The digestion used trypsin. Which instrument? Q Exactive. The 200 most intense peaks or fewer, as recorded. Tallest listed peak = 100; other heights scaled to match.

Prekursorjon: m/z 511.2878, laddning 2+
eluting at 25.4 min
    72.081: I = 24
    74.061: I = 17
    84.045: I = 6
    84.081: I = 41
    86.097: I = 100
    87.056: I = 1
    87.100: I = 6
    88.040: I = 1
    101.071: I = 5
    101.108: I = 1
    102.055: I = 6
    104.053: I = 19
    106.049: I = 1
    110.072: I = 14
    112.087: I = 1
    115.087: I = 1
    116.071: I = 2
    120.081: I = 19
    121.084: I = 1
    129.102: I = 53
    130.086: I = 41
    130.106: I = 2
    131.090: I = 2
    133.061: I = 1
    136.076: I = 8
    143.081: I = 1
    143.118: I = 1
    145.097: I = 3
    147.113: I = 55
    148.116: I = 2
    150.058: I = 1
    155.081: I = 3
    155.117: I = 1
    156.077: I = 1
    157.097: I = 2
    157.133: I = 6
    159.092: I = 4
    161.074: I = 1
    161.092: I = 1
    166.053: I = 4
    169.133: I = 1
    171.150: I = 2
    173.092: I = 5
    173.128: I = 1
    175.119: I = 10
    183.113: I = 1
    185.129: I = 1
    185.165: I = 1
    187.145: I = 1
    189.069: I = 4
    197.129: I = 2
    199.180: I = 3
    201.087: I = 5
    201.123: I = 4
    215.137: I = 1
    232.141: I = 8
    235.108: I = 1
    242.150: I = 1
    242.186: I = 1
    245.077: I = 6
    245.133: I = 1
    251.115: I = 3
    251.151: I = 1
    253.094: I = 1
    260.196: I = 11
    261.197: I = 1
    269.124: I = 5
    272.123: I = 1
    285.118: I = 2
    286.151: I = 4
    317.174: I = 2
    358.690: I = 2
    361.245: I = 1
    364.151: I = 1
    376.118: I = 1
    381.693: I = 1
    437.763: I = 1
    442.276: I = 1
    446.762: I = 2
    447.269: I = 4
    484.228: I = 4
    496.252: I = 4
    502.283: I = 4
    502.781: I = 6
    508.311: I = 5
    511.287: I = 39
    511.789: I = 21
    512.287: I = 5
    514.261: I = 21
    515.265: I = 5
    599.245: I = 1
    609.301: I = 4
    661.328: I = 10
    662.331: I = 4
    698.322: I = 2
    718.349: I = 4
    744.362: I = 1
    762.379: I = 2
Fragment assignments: 147.113 = y(1) +K; 260.196 = y(2) +L; 361.245 = y(3) +T; 508.311 = y(4) +F; 446.762 = y(7) 2+ +RLD; 286.151 = b(2) +ER; 514.261 = b(4) +LD; 661.328 = b(5) +F; 762.379 = b(6) +T; 381.693 = b(6) 2+; 129.102 = y(1)-H2O; 130.086 = y(1)-NH3; 242.186 = y(2)-H2O; 437.763 = y(7)-H2O 2+; 269.124 = b(2)-NH3; 496.252 = b(4)-H2O; 744.362 = b(6)-H2O; 102.055 = a(1); 502.283 = parent-H2O 2+; 511.287 = parent 2+; 187.145 = int TL-CO; 197.129 = int TL-H2O; 215.137 = int TL; 364.151 = int DFT; 74.061 = T immonium; 84.045 = E-H2O immonium; 84.081 = K-NH3 immonium; 86.097 = L/I immonium; 88.040 = D immonium; 101.108 = K immonium; 112.087 = R-NH3 immonium; 120.081 = F immonium; 87.100 = L/I immonium M+1; 121.084 = F immonium M+1; 130.106 = y(1)-H2O M+1; 131.090 = y(1)-NH3 M+1; 148.116 = y(1) M+1; 261.197 = y(2) M+1; 511.789 = parent 2+ M+1; 512.287 = parent 2+ M+2; 515.265 = b(4) M+1; 662.331 = b(5) M+1
Shortlist:
- ERLDFTLK | 0.99
Mods: none; Monoisotopic mass: 1020.5604 Da; Precursor error: +0.6 ppm; Backbone bonds with an ion: 6 of 7; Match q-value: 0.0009; Precursor neutral mass: 1020.561 Da; Stretches of unproven order: L3-D4